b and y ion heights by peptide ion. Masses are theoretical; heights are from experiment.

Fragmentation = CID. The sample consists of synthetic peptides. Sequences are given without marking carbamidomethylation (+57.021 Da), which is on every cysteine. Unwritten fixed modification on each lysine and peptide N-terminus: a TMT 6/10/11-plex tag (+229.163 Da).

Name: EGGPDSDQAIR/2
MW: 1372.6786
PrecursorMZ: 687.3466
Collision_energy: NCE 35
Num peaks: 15
288.203 10 y_2
359.213 230 b_1
416.234 100 b_2
473.256 200 b_3
487.299 999 y_4
570.308 50 b_4
602.326 30 y_5
689.358 20 y_6
772.367 70 b_6
887.394 949 b_7
901.437 70 y_8
958.459 60 y_9
1015.480 290 y_10
1086.490 150 b_9
1199.574 110 b_10

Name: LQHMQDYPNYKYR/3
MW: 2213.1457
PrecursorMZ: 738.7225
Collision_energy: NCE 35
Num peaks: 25
343.254 20 b_1
434.239 10 b_5++
471.313 50 b_2
491.753 70 b_6++
535.303 50 y_6++
573.284 20 b_7++
608.372 90 b_3
616.835 999 y_7++
621.811 10 b_8++
674.348 40 y_8++
678.832 10 b_9++
695.440 30 y_3
760.364 90 b_10++
803.898 20 y_10++
858.503 10 y_4
867.471 20 b_5
872.427 60 y_11++
936.457 20 y_12++
938.993 20 b_11++
972.546 10 y_5
982.498 350 b_6
1020.524 50 b_12++
1069.599 30 y_6
1145.561 20 b_7
1232.662 20 y_7

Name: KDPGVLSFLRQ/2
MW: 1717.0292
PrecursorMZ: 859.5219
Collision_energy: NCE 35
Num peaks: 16
534.845 10 b_6++
566.311 10 y_10++
578.361 20 b_7++
587.428 60 b_1
650.362 20 y_5
651.895 20 b_8++
702.455 919 b_2
708.437 20 b_9++
763.446 20 y_6
786.487 260 b_10++
799.508 10 b_3
955.598 10 b_5
1016.589 999 y_9
1068.682 10 b_6
1131.616 20 y_10
1302.782 10 b_8